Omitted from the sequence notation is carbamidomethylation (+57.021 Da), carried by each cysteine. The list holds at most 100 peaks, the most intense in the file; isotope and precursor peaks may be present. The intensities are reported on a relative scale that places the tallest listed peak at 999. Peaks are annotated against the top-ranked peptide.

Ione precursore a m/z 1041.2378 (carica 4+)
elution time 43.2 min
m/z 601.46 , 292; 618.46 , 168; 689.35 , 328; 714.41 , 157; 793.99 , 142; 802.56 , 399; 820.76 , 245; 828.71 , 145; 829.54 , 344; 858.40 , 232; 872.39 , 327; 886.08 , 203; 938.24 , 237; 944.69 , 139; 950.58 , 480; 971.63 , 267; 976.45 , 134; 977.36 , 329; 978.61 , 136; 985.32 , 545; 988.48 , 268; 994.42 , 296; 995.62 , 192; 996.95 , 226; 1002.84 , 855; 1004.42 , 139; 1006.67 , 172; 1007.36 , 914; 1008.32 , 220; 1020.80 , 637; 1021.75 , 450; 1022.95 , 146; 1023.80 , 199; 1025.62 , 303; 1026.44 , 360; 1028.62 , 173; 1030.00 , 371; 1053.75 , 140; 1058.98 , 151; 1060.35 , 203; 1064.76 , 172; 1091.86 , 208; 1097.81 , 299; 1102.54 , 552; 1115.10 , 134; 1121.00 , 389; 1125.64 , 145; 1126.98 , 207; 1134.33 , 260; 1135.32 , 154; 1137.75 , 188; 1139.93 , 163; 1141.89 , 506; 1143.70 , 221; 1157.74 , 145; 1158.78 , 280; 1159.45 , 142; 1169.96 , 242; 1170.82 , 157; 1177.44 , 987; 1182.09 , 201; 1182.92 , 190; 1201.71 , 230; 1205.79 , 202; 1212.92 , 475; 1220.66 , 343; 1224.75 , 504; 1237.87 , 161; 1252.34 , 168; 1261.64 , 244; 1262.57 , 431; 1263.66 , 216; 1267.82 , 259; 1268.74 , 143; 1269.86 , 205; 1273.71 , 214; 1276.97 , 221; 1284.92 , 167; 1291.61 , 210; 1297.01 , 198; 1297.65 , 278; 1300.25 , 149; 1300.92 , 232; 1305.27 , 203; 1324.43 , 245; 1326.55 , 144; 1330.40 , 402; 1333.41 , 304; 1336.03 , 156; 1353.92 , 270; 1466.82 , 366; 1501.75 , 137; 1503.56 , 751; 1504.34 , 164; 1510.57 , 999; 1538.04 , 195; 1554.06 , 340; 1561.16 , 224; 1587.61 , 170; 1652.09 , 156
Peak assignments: -
Likeliest peptide: unassigned

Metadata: The sample comes from Homo sapiens. The sample: clinical group: normal disc. Protease used: trypsin. For these measurements the instrument was LTQ Orbitrap Velos and fragmentation was done by CID. MS2 resolution: low (0.5 m/z tolerance).